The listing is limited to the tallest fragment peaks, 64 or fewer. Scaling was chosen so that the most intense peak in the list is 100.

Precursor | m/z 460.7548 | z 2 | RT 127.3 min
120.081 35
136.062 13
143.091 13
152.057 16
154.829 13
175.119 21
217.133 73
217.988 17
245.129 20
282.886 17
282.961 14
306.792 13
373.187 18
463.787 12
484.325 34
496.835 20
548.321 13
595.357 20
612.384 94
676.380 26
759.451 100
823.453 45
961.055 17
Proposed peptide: PFQM(ox)LLR
Estimated probability: 99%
Lower-ranked matches: -
Theoretical neutral mass: 919.4950 Da
Bonds covered: 4 of 6
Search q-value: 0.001
Order taken from the database: M4-L6
Annotated peaks:
175.12 → y1
548.32 → y4
676.38 → y5
823.45 → y6
245.13 → b2
373.19 → b3
484.33 → y4-CH4SO
612.38 → y5-CH4SO
759.45 → y6-CH4SO
217.13 → a2
120.08 → imm(F)

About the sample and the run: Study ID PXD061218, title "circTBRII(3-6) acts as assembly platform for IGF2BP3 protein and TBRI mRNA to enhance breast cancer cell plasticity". The sample was sourced from Homo sapiens. Recorded for this sample: strain: MDA-MB-231; material: cell lysate; extract: RNA pull-down with biotinylated antisense probe, on-bead tryptic digest. Digestion: trypsin. The instrument was Orbitrap Exploris 480, and the fragmentation method was HCD.